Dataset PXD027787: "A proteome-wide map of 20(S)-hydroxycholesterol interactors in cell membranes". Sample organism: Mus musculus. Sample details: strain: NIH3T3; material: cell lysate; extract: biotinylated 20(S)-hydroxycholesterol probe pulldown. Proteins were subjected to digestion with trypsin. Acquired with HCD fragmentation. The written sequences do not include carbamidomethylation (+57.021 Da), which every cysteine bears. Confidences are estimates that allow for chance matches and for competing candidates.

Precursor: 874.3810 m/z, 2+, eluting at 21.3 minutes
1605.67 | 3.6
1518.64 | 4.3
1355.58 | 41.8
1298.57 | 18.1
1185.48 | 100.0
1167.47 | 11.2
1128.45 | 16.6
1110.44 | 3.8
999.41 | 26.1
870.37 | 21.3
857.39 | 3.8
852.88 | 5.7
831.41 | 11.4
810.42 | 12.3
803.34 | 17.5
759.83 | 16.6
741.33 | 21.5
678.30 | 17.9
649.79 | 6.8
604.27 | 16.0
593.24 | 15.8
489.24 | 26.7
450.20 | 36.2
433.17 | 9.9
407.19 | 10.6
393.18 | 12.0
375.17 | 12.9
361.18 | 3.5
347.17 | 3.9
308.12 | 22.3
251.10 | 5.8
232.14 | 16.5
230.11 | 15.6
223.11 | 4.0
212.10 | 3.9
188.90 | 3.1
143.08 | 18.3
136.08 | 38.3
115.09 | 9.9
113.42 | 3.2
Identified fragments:
232.14  y(2)
361.18  y(3)
489.24  y(4)
604.27  y(5)
741.33  y(6)
870.37  y(7)
999.41  y(8)
1128.45  y(9)
1185.48  y(10)
593.24  y(10)^2
1298.57  y(11)
649.79  y(11)^2
1355.58  y(12)
678.30  y(12)^2
1518.64  y(13)
759.83  y(13)^2
1605.67  y(14)
803.34  y(14)^2
143.08  b(1)
230.11  b(2)
393.18  b(3)
450.20  b(4)
1110.44  y(9)-18
1167.47  y(10)-18
212.10  b(2)-18
375.17  b(3)-18
115.09  a(1)
223.11  int SY-28
251.10  int SY
308.12  int SYG
136.08  Y immonium
Ranking:
1. (+43.01)-VSYGIGEEEHDQEGR (85%)
PTMs: carbamylation on the N-terminus
Calculated monoisotopic mass: 1746.7445 Da
Error: +1.7 ppm
Intensity explained: 90%
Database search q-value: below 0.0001
Protein match: DNA repair nuclease/redox regulator APEX1 (Apex1, P28352)
Position in protein: 141-155
Taxon: Mus musculus
Observed mass: 1746.747 Da